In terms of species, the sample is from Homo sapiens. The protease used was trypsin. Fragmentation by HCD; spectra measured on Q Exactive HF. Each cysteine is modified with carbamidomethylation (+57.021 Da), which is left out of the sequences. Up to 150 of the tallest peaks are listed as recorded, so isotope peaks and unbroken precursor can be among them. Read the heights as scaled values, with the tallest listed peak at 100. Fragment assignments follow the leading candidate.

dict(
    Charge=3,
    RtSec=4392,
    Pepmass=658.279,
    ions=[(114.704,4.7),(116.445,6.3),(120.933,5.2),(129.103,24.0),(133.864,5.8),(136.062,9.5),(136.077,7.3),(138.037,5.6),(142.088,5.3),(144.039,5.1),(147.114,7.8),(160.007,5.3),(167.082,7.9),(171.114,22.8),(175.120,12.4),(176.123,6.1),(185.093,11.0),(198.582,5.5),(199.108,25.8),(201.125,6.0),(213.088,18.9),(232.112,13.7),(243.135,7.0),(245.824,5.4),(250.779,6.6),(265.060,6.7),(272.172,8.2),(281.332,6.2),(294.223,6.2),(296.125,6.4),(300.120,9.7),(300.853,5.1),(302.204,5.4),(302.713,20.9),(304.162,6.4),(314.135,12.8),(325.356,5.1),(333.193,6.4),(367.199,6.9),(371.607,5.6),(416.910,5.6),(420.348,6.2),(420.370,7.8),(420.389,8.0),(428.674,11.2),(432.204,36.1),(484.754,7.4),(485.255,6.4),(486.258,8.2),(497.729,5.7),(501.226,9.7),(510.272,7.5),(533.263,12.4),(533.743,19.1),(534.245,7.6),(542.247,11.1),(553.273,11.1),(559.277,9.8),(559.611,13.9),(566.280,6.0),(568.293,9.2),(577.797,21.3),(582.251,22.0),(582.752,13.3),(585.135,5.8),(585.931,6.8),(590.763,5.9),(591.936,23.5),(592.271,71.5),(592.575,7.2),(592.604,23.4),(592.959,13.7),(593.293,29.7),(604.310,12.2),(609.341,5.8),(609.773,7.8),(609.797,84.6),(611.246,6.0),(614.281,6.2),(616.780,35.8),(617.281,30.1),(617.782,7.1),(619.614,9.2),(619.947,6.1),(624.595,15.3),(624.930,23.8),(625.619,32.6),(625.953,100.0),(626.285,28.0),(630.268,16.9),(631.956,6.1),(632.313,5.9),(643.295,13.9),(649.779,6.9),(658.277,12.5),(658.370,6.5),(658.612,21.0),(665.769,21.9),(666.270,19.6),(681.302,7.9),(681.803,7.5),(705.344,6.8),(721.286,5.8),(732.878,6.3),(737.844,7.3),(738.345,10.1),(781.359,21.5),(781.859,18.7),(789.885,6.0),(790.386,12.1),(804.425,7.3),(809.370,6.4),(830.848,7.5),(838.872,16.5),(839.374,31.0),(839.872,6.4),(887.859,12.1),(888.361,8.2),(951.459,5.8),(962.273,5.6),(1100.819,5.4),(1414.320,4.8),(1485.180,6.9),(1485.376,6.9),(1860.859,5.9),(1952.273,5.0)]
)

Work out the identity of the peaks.
432.204 [y3] | 616.780 [y10-H3PO4++] | 625.619 [precursor-H3PO4+++] | 839.374 [y14-H3PO4++ isotope] | 617.281 [y10-H3PO4++ isotope] | 199.108 [b2] | 624.930 [y15+++ isotope] | 171.114 [a2] | 665.769 [y10++] | 781.359 [y13-H3PO4++] | 658.612 [precursor+++ isotope] | 666.270 [y10++ isotope] | 533.743 [y8++] | 781.859 [y13-H3PO4++ isotope] | 630.268 [y5-H3PO4] | 838.872 [y14-H3PO4++] | 624.595 [y15+++] | 643.295 [b6] | 314.135 [b3] | 658.277 [precursor+++] | 175.120 [y1] | 887.859 [y14++] | 428.674 [y6++] | 542.247 [internal PDSLE] | 738.345 [y12-H3PO4++ isotope] | 300.120 [internal PDS] | 501.226 [y4-H3PO4] | 888.361 [y14++ isotope] | 681.302 [y11-H3PO4++] | 534.245 [y8++ isotope] | 681.803 [y11-H3PO4++ isotope] | 484.754 [y8-H3PO4++] | 737.844 [y12-H3PO4++] | 617.782 [y10-H3PO4++ 2nd isotope] | 809.370 [b8-H3PO4] | 296.125 [b3-H2O] | 485.255 [y8-H3PO4++ isotope] | 839.872 [y14-H3PO4++ 2nd isotope] | 721.286 [y11-H2O++]

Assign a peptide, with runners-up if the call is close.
{"TPDSLEPS[+79.9663]PLKES[+79.9663]PCR": 0.99}